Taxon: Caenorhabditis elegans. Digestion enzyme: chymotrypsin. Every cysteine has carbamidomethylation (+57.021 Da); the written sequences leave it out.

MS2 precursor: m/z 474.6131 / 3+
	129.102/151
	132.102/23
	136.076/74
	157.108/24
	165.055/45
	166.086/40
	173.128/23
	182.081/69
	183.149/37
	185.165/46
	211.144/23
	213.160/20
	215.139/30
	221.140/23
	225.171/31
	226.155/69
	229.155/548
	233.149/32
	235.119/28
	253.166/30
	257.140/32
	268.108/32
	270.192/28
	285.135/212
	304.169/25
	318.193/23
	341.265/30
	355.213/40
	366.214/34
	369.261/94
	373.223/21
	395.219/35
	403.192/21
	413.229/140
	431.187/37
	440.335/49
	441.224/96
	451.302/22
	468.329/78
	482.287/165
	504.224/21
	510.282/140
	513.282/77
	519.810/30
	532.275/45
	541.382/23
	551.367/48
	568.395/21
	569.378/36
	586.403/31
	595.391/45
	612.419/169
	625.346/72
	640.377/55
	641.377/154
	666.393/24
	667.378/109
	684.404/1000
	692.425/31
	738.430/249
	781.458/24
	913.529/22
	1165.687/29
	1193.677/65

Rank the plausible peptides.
{"RLVVTDPKFHPL": "high, 99%"}

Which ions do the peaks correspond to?
- 684.40: b6
- 229.16: y2
- 738.43: y6
- 285.14: FH internal
- 641.38: y5
- 413.23: KFH internal
- 510.28: PKFH internal
- 667.38: b6-NH3
- 369.26: b3
- 468.33: b4
- 513.28: y4
- 226.16: b4-NH3 2+
- 1193.68: b10
- 440.34: a4
- 551.37: b5-H2O
- 185.17: LV-CO internal
- 569.38: b5
- 366.21: y3
- 257.14: FH-CO internal
- 519.81: b9-H2O 2+
- 253.17: b2-NH3
- 341.27: a3
- 1165.69: a10
- 270.19: b2
- 235.12: HP internal
- 666.39: b6-H2O
- 781.46: b7
- 132.10: y1
- 541.38: a5
- 211.14: y2-H2O
- 451.30: b4-NH3
- 373.22: PKF internal
- 213.16: LV internal

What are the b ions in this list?
b2, b3, b4, b5, b6, b7 and b10.

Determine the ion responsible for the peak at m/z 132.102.
m/z 132.102, ion y1, the last residue (L), charge 1+.

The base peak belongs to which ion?
m/z 684.404 is b6: the first 6 residues (RLVVTD), charge 1+.